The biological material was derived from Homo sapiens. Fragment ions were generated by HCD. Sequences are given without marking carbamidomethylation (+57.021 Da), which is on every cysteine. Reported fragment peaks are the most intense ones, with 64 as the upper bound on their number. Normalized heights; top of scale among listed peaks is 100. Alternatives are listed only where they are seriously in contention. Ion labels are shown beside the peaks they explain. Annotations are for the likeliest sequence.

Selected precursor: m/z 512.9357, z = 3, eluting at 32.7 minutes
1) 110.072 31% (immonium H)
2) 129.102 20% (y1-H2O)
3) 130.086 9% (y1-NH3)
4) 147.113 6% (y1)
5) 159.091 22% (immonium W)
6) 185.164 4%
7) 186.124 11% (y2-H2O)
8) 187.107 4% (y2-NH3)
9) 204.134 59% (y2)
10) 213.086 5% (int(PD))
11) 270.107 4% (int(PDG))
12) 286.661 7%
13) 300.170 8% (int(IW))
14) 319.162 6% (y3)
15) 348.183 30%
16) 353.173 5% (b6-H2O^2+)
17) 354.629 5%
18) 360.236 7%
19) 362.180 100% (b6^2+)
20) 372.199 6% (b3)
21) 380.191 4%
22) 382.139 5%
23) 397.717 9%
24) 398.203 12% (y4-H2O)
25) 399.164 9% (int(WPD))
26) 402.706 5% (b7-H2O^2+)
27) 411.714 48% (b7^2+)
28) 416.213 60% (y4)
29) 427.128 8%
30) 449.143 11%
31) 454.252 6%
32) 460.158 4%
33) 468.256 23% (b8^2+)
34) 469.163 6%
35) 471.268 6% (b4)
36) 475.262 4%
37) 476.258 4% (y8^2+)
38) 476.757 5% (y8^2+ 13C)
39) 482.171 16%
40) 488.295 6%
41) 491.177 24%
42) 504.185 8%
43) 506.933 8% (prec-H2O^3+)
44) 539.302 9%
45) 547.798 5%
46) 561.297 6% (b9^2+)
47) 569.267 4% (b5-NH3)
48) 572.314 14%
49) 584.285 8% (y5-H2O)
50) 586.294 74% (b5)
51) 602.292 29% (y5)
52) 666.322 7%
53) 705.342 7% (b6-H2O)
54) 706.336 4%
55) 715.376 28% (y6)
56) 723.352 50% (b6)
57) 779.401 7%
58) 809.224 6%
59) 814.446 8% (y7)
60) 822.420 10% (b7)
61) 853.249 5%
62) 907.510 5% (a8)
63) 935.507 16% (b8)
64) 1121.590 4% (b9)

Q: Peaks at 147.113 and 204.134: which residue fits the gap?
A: Delta = 57.021; match: glycine (G) (residue mass 57.021).

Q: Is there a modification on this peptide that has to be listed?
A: No modifications to list.

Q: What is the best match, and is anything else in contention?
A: RSQVDHVIWPDGK
Probability correct: 99%